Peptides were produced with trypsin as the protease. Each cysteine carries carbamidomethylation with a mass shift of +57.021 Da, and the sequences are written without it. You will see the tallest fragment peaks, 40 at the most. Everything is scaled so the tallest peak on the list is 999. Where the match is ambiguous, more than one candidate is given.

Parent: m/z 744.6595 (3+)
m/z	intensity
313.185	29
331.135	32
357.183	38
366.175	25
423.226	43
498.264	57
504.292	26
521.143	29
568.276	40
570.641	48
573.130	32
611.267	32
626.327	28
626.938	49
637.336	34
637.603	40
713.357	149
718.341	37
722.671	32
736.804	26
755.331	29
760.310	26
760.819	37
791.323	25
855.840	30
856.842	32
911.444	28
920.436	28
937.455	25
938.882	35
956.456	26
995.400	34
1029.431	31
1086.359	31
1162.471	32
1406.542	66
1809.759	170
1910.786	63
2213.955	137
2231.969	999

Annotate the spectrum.
498.264: y4
626.327: y5
713.357: y6
357.183: y6²⁺
791.323: y12²⁺
855.840: y13²⁺
1809.759: y14
1910.786: y15
637.603: y15³⁺
423.226: b4
1162.471: b9
1406.542: b11
760.310: b12²⁺
504.292: b5-H2O
2231.969: precursor
366.175: internal VEH

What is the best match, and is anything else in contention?
  [Gln->pyro-Glu]-QPLTVEHMY[Phospho]EDISQDHVK	99%